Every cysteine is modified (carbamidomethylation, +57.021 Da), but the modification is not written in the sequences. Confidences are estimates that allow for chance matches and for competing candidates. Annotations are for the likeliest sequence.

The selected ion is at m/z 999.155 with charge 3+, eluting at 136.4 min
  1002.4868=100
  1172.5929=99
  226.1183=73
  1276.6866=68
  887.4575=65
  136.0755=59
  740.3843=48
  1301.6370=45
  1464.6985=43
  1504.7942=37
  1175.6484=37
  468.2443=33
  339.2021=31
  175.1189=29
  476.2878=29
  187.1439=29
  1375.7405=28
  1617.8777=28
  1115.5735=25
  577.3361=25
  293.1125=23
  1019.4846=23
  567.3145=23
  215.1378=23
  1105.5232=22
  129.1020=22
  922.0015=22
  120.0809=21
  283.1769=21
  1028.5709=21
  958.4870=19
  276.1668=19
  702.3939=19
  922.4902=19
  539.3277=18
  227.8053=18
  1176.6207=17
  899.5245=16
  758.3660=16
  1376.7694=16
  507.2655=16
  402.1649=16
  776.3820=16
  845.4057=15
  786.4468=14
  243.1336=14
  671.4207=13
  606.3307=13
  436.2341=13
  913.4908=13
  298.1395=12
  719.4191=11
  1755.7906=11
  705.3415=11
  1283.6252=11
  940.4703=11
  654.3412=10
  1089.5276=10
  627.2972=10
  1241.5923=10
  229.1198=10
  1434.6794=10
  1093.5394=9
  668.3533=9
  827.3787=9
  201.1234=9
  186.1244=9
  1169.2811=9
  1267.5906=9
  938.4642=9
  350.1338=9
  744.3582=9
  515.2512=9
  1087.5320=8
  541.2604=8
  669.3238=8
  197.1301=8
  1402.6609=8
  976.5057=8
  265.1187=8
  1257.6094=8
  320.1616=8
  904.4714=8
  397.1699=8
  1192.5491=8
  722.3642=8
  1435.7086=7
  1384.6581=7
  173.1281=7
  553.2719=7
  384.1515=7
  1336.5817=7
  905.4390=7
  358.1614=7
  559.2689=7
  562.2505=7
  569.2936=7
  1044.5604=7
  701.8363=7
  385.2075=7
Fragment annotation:
- Imm-F, 120.0809
- Imm-Y, 136.0755
- y1, 175.1189
- y3-H2O++, 186.1244
- a2, 187.1439
- b2-H2O, 197.1301
- b2, 215.1378
- y2, 276.1668
- internal-EID, 358.1614
- y4, 476.2878
- b6-H2O, 559.2689
- y5, 577.3361
- b7, 705.3415
- y6, 740.3843
- b8-H2O, 758.3660
- b8, 776.3820
- b9-H2O, 845.4057
- y7, 887.4575
- b10-H2O, 958.4870
- b10, 976.5057
- y8, 1002.4868
- b11-H2O, 1087.5320
- b11, 1105.5232
- y9, 1115.5735
- b14-H2O, 1402.6609
Peptide matches:
* TLSSSTQASLEIDSLFEAIDFYTSITR - 90%
PTMs: none; Formula: C132H207N31O48; Calculated monoisotopic mass: 2994.4710 Da; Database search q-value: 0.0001; Organism: Mus musculus; Order not shown by the fragments: T1-L2, S3-Q7, S9-L10, I12-A18, S24-I25
Probably co-isolated: GVPQIEVTFEIDVNGILR (2+), giving y6 671.4207, y7 786.4468, y9 1028.5709, y10 1175.6484, y11 1276.6866, y13 1504.7942, y14 1617.8777

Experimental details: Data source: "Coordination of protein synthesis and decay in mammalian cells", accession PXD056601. Sample species: Mus musculus. The protease here was trypsin. Run on Orbitrap Exploris 480, fragmented with HCD.